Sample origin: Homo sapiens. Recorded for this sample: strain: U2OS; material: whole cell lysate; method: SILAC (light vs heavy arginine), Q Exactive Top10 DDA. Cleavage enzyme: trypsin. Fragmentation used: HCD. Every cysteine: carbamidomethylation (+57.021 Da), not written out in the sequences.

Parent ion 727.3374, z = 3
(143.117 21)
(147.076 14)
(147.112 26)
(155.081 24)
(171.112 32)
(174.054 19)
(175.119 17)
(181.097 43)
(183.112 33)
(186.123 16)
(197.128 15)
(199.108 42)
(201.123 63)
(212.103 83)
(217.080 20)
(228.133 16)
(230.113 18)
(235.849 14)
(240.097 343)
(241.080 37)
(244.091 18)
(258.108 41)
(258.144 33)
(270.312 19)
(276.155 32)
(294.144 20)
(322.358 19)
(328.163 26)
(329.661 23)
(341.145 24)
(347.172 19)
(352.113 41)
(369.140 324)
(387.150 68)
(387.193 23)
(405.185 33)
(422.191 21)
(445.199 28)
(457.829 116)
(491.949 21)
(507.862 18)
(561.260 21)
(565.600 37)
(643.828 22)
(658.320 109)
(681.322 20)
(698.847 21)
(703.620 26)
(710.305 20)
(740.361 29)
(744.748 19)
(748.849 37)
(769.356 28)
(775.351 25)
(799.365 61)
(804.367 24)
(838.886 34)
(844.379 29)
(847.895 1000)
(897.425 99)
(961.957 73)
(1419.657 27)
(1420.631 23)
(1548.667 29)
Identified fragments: 147.112 (y1), 276.155 (y2), 748.849 (y12++), 799.365 (y13++), 847.895 (y14++), 897.425 (y15++), 961.957 (y16++), 258.108 (b2), 387.150 (b3), 258.144 (y2-H2O), 838.886 (y14-H2O++), 240.097 (b2-H2O), 241.080 (b2-NH3), 369.140 (b3-H2O), 230.113 (a2), 171.112 (PT-CO internal), 181.097 (PT-H2O internal), 183.112 (LS-H2O internal), 197.128 (VP internal), 199.108 (PT internal), 201.123 (LS internal), 244.091 (EN internal)
Match: EQEVPTFTELSRENDEEK - fairly confident
Modified residues: none | Chemical formula: C91H142N24O38 | Calculated mass: 2178.9917 Da | Mass error: -0.6 ppm | Residues the ladder does not order: E1-Q2, F7-E16